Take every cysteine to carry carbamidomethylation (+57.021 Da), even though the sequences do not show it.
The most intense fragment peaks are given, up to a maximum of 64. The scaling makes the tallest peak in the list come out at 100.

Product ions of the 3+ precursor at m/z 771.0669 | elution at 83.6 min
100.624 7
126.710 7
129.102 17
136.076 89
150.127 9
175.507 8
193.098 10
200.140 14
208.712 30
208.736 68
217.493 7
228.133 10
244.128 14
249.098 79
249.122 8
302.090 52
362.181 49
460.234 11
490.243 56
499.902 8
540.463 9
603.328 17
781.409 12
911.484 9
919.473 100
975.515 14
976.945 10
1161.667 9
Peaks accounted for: 919.47 is y9 | 781.41 is y15 2+ | 911.48 is y17 2+ +IF | 975.52 is y18 2+ +Q | 249.10 is b2 +(pyro)-QH | 362.18 is b3 +I | 490.24 is b4 +Q | 603.33 is b5 +I | 129.10 is y1-H2O | 244.13 is int. DK
Match: (pyro)-QHIQIFANTDKIPDTAITSSK
Match confidence: 90%
Other possibilities: none close
Theoretical neutral mass: 2310.1856 Da | Backbone bonds with an ion: 6 of 20 | Source protein: Diacylglycerol kinase (BSQ49_01925, A0A3S6QME8) | Species: Liquorilactobacillus hordei | Observed mass: 2310.179 Da | Order not fixed by the main ion series: Q1-H2, A7-I12, P13-K21

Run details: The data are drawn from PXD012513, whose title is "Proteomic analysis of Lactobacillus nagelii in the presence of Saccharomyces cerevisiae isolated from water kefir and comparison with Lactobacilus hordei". Conditions of this sample: organism: Liquorilactobacillus hordei; strain: TMW 1.1822; material: whole culture cells; treatment: none (single culture); time: 10 hour; medium: water kefir medium. Protein cleavage by trypsin. Fragmentation was carried out by HCD, with Q Exactive HF as the instrument.